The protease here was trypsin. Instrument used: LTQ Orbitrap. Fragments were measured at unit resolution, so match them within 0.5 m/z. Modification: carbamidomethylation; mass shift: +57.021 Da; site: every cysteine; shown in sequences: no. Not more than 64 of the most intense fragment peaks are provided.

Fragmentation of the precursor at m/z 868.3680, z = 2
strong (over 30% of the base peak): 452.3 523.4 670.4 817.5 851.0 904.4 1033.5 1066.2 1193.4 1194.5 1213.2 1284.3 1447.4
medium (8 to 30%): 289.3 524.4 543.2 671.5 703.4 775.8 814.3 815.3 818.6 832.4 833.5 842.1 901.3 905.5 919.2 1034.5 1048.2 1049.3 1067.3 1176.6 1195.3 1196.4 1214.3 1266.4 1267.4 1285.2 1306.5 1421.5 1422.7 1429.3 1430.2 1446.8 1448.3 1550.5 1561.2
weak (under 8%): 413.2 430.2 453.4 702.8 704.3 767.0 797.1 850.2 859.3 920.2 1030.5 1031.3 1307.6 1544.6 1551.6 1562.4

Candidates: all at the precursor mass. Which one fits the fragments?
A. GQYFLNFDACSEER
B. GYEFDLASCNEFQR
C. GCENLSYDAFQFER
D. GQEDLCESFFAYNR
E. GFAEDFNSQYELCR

The peptide is GQEDLCESFFAYNR (D).

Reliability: high
Ions assigned:
m/z 289.3: y2+
m/z 452.3: y3+
m/z 523.4: y4+
m/z 670.4: y5+
m/z 817.5: y6+
m/z 904.4: y7+
m/z 1033.5: y8+
m/z 1193.4: y9+
m/z 1306.5: y10+
m/z 1421.5: y11+
m/z 1550.5: y12+
m/z 775.8: y12++
m/z 430.2: b4+
m/z 543.2: b5+
m/z 703.4: b6+
m/z 832.4: b7+
m/z 919.2: b8+
m/z 1066.2: b9+
m/z 1213.2: b10+
m/z 1284.3: b11+
m/z 1447.4: b12+
m/z 767.0: y12-H2O++
m/z 413.2: b4-NH3+
m/z 814.3: b7-H2O+
m/z 901.3: b8-H2O+
m/z 1266.4: b11-H2O+
m/z 1544.6: b13-NH3+
m/z 859.3: parent-H2O++
m/z 453.4: y3+ isotope
m/z 524.4: y4+ isotope
m/z 671.5: y5+ isotope
m/z 704.3: b6+ isotope
m/z 818.6: y6+ isotope
m/z 833.5: b7+ isotope
m/z 905.5: y7+ isotope
m/z 920.2: b8+ isotope
m/z 1034.5: y8+ isotope
m/z 1067.3: b9+ isotope
m/z 1194.5: y9+ isotope
m/z 1214.3: b10+ isotope
m/z 1285.2: b11+ isotope
m/z 1307.6: y10+ isotope
m/z 1422.7: y11+ isotope
m/z 1448.3: b12+ isotope
m/z 1551.6: y12+ isotope